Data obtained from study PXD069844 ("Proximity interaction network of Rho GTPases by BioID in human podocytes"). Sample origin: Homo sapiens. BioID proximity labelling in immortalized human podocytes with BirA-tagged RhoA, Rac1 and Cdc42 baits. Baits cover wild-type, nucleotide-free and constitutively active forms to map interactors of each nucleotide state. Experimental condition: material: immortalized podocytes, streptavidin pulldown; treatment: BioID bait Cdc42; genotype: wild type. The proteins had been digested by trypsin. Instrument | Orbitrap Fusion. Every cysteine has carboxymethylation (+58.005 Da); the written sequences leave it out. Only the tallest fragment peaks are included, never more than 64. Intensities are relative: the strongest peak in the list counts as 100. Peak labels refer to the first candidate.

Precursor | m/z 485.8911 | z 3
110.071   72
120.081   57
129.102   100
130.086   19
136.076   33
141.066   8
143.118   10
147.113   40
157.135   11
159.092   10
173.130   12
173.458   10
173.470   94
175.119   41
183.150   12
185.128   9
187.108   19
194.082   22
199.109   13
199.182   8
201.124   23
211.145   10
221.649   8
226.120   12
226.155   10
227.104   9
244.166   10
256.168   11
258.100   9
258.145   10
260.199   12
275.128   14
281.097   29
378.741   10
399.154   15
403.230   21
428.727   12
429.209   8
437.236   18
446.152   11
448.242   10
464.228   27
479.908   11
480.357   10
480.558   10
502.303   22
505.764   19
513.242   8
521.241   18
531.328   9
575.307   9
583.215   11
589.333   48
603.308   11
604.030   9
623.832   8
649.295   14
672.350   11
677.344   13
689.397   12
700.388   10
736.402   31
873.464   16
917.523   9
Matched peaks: y1+ (175.12); y3+ (403.23); y4+ (502.30); y5+ (589.33); y6+ (736.40); y7+ (873.46); y7++ (437.24); y8++ (505.76); b3+ (446.15); b4+ (583.22); y7-NH3++ (428.73); a2+ (281.10); immonium H (110.07); immonium F (120.08)
Call: CFHHHFSVVER (99%)
Mods: only the fixed ones; Elemental formula: C65H90N20O17S; Bond coverage: 7 of 10; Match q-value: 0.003; Protein's organism: Homo sapiens; Termini: one end was not made by the enzyme; Order not shown by the fragments: C1-H3, V9-E10